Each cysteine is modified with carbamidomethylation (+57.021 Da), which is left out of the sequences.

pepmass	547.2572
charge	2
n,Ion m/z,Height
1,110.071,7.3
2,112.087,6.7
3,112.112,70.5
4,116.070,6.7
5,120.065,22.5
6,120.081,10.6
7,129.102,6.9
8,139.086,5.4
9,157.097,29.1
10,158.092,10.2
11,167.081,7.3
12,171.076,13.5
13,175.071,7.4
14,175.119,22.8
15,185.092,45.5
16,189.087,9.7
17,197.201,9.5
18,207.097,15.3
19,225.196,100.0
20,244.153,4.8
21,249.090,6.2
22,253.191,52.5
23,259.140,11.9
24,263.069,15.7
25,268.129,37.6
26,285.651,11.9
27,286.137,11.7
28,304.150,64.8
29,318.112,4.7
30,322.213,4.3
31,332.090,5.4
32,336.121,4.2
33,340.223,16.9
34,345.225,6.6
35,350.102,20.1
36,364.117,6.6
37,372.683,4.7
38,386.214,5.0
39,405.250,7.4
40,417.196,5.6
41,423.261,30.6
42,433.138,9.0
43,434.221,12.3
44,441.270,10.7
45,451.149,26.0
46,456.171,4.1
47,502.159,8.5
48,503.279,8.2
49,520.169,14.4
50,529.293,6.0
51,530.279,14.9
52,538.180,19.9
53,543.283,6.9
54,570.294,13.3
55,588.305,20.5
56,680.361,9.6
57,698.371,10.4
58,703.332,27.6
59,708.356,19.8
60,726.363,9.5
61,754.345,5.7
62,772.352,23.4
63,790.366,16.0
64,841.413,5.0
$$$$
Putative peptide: [+26.0157]-ILSTM[+15.9949]DSPST [0.85]
Modified residues: an acetaldehyde adduct on the N-terminus and oxidation on M5; Precursor error: -1.0 ppm; Matched intensity: 66%; Cleavages seen: 8 of 9; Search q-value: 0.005; Protein match: Acetyl-CoA carboxylase 1 (ACACA, Q13085); Location: 2337-2346; Protein's organism: Homo sapiens; Neutral mass: 1092.500 Da
Fragment ions: 112.112 (a1), 120.065 (y1), 157.097 (int(SP-CO)), 167.081 (int(SP-H2O)), 185.092 (int(SP)), 189.087 (y2-H2O), 207.097 (y2), 225.196 (a2), 249.090 (int(TM[+15.9949])), 253.191 (b2), 263.069 (int(M[+15.9949]D)), 286.137 (y3-H2O), 304.150 (y3), 318.112 (int(STM[+15.9949]-H2O)), 322.213 (b3-H2O), 332.090 (int(M[+15.9949]DS-H2O)), 336.121 (int(STM[+15.9949])), 340.223 (b3), 350.102 (int(M[+15.9949]DS)), 364.117 (int(TM[+15.9949]D)), 423.261 (b4-H2O), 441.270 (b4), 451.149 (int(STM[+15.9949]D)), 570.294 (b5-H2O), 588.305 (b5), 703.332 (b6), 726.363 (b7-CH4SO), 772.352 (b7-H2O), 790.366 (b7)

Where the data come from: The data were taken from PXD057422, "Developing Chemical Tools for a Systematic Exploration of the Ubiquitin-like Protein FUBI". Sample source (organism): Homo sapiens. The digesting enzyme was trypsin. The mass spectrometer was Orbitrap Exploris 480. Note that fragments of known charge are reported as if singly charged.